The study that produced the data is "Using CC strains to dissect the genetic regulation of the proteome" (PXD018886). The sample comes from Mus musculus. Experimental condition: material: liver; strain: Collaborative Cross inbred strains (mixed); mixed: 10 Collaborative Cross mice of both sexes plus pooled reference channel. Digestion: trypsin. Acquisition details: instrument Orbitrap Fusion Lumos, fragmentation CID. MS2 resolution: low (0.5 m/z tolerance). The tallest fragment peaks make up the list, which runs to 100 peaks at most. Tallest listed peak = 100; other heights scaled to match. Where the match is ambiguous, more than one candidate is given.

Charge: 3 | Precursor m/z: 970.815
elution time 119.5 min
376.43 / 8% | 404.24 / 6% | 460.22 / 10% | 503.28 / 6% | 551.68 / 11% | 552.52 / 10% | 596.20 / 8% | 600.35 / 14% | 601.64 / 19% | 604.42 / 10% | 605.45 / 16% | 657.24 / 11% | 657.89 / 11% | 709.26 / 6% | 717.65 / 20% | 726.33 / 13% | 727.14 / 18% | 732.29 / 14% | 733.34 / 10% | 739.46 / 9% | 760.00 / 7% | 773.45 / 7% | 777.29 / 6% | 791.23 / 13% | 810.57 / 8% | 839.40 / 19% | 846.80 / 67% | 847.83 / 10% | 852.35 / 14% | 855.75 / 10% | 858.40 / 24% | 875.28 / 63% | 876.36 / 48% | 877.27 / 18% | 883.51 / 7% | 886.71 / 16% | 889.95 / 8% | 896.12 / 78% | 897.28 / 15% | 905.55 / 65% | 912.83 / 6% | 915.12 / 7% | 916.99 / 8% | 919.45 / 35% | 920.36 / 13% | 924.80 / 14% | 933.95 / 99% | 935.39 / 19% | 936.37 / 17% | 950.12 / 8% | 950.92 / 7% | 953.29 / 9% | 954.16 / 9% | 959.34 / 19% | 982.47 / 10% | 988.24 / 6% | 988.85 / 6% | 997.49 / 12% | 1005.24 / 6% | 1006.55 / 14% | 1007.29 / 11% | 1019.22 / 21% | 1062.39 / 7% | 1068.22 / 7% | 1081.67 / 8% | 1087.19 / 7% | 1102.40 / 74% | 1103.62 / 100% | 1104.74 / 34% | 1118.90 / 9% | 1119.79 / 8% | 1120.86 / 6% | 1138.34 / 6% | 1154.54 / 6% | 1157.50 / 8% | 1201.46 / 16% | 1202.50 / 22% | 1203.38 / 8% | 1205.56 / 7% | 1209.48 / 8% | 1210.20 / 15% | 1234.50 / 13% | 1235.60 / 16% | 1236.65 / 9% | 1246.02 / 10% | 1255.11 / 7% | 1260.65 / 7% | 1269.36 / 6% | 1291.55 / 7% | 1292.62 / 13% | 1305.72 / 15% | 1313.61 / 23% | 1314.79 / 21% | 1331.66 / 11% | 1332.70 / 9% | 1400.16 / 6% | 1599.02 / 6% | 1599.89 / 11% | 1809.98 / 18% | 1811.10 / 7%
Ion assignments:
- y4, 404.24
- y6, 604.42
- y8, 732.29
- y11, 1102.40
- y12, 1201.46
- y12++, 601.64
- y16++, 810.57
- y17++, 839.40
- y21++, 1068.22
- b5, 875.28
- b8, 1234.50
- b9, 1291.55
- b13++, 855.75
- b18++, 1118.90
- b5-NH3, 858.40
- b13-H2O++, 846.80
- b14-H2O++, 896.12
Possible sequences: {"(tmt)-QAEW(diox)VPDFGPSSFVPSWGATVTGAR": 0.80}
Neutral mass: 2909.423 Da